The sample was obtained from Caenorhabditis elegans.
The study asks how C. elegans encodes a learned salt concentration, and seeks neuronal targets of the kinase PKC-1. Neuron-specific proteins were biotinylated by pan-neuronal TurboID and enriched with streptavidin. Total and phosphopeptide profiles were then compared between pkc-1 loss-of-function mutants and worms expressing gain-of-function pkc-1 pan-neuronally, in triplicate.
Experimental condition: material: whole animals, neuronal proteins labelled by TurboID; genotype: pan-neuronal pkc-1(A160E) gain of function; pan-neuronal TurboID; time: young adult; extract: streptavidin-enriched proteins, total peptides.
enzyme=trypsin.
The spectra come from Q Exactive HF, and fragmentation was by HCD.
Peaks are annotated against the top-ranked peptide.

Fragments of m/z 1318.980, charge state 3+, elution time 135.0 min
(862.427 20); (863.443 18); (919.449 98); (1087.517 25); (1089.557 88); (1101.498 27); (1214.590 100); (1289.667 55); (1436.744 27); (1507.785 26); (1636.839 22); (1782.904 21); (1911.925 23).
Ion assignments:
862.427: y7
919.449: y8
1089.557: y10
1101.498: b10
1214.590: b11
1289.667: y12
1436.744: y13
1507.785: y14
1782.904: y16
Interpretation: SGNADVYKHEIPGGQYTNLQFQAFSLGLGPQFDEVK
Match confidence: 90%
Theoretical neutral mass: 3953.9224 Da | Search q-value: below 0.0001 | Residues the ladder does not order: S1-E10, P12-Q20, F21-Q22, S25-L26, G27-L28, P30-K36